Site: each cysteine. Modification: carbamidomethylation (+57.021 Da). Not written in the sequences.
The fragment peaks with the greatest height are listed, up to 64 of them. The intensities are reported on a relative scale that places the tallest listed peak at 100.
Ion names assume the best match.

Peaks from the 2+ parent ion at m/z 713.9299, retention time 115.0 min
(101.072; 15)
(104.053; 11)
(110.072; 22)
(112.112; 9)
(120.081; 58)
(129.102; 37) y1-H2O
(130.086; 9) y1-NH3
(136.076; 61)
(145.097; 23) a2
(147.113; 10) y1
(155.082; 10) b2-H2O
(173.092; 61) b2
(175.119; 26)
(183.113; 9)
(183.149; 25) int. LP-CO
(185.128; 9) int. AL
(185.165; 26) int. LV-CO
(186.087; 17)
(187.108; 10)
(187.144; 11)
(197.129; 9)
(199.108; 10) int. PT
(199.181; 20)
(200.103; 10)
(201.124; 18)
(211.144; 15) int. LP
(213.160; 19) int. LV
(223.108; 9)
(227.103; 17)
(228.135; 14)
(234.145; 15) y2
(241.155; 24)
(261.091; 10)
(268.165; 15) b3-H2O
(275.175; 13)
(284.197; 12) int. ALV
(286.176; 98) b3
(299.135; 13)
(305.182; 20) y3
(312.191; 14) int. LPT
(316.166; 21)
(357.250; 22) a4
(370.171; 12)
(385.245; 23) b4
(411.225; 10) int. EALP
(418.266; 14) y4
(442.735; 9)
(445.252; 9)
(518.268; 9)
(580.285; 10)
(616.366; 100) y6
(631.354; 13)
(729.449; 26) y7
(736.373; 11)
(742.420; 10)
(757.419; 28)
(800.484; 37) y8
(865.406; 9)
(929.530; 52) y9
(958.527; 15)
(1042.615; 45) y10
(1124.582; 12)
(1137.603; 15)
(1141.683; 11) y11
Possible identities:
* TALVLEALPTIASK: high, 99%
Molecular formula: C65H115N15O20; Theoretical neutral mass: 1425.8443 Da; Precursor mass error: +0.7 ppm; Bonds covered: 11 of 13; Organism: Dicentrarchus labrax; Neutral mass: 1425.845 Da; Residues the ladder does not order: T1-A2, P9-T10

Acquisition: The sample analysed here came from Dicentrarchus labrax. Proteins were proteolysed with trypsin. Instrument used: Q Exactive.